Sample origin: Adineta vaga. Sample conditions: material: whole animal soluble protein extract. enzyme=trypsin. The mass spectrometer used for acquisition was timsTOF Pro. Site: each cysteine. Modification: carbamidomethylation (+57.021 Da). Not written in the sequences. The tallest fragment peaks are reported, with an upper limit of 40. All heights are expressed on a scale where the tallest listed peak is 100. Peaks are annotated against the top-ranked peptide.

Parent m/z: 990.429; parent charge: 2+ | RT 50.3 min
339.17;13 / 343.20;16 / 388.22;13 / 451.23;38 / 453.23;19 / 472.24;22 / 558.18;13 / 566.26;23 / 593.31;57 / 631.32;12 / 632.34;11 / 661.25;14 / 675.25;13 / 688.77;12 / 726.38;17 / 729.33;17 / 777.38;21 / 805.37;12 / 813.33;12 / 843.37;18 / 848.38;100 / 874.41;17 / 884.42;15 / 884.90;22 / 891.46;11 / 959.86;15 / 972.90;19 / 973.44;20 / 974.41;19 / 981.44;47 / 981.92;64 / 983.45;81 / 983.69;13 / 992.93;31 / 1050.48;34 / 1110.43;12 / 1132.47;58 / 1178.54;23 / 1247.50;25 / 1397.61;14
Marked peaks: 343.20 = b3 | 451.23 = y3 | 472.24 = b4 | 566.26 = y4 | 843.37 = y6 | 848.38 = b7 | 974.41 = y7 | 981.92 = precursor-NH3++ | 1132.47 = y9 | 1247.50 = y10
Possible identities:
1) KVDENFDGTMNYDEFR 0.99
Mods: none | Molecular formula: C85H122N22O31S | Calculated monoisotopic mass: 1978.8367 Da | Intensity explained: 38% | Backbone bonds with an ion: 8 of 15 | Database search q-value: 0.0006 | Source protein: EF-hand domain-containing protein (OKA104_LOCUS26274, A0A819K617) | Location: 51-66 | Order not fixed by the main ion series: K1-D3, N5-F6, G8-T9, N11-Y12, E14-R16